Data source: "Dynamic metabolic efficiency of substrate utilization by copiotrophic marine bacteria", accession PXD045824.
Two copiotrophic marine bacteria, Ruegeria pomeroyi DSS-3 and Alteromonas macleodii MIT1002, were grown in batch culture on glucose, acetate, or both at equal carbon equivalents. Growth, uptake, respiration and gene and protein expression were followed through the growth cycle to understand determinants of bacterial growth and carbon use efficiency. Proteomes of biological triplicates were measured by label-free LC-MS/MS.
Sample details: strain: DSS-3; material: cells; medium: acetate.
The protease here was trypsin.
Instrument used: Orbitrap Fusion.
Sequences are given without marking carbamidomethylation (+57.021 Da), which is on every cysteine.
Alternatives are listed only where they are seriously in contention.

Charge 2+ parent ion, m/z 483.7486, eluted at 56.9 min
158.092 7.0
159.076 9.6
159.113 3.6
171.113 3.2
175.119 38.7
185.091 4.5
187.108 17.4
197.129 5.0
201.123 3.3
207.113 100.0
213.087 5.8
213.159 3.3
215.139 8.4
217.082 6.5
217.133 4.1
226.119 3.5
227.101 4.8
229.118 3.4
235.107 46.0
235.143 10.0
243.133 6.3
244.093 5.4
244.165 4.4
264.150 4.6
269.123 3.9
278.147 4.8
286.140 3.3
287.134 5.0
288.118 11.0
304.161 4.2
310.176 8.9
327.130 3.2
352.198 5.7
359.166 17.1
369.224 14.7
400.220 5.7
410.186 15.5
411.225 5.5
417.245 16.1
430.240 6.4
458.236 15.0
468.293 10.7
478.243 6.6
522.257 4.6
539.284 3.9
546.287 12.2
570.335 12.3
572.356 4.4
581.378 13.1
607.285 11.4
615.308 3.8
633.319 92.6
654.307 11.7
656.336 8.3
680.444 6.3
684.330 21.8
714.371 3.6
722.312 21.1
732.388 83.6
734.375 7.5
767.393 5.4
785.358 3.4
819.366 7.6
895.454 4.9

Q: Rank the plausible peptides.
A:
* AYVSELER, probability 0.99

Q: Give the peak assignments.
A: {"175.12": "y(1)", "304.16": "y(2)", "417.25": "y(3)", "546.29": "y(4)", "633.32": "y(5)", "732.39": "y(6)", "895.45": "y(7)", "235.11": "b(2)", "158.09": "y(1)-NH3", "287.13": "y(2)-NH3", "400.22": "y(3)-NH3", "615.31": "y(5)-H2O", "714.37": "y(6)-H2O", "207.11": "a(2)", "159.11": "VS-CO internal", "187.11": "VS internal", "215.14": "EL-CO internal", "217.08": "SE internal", "243.13": "EL internal"}

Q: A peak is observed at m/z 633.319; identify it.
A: Assignment for m/z 633.319: y(5), i.e. the last 5 residues (SELER), charge 1+.

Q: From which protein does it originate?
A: Heme chaperone HemW (SPO0006, Q5LWF8, Ruegeria pomeroyi), residues 44 to 51.

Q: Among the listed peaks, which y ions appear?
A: y1, y2, y3, y4, y5, y6 and y7.

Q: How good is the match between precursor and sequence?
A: The error is +0.9 ppm, given a calculated m/z of 483.7482.